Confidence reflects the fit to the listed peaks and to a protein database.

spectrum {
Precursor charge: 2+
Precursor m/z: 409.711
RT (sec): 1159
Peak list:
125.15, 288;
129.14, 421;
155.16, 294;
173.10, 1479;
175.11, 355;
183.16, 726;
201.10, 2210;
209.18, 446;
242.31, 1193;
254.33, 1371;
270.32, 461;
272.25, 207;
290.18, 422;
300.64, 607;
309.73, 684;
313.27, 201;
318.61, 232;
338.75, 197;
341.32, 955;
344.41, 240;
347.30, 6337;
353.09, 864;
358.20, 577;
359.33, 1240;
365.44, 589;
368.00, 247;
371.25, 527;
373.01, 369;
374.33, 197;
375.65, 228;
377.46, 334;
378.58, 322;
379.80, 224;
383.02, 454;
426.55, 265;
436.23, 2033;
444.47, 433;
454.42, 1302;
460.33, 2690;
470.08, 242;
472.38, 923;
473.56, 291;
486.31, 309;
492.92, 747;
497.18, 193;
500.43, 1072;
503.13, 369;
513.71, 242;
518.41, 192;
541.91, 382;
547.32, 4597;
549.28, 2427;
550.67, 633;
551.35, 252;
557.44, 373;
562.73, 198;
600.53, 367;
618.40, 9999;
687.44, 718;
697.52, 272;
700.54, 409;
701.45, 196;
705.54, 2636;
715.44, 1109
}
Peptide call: LSASLGDR
Reliability: very high, 99%
Other candidates: none close
Mods: none | Share of listed intensity explained: 62% | Cleavages seen: 7 of 7 | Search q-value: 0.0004 | Neutral mass: 817.407 Da | Cleavage: one end was not made by the enzyme | Residues the ladder does not order: none
Peak labels: 173.10 a2, 175.11 y1, 183.16 b2-H2O, 201.10 b2, 254.33 b3-H2O, 290.18 y2, 341.32 b4-H2O, 347.30 y3, 359.33 b4, 454.42 b5-H2O, 460.33 y4, 472.38 b5, 473.56 b5+i, 547.32 y5, 618.40 y6, 687.44 y7-H2O, 705.54 y7

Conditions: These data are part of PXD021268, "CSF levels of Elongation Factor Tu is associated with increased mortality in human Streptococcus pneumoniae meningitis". organism=Homo sapiens. Sample details: material: cerebrospinal fluid; clinical group: pneumococcal meningitis; time: hospital admission, before antibiotics. Proteolytic enzyme: trypsin. The mass spectrometer used was LTQ Orbitrap, with CID as the fragmentation method. Low-resolution MS/MS; allow 0.5 m/z on fragment masses.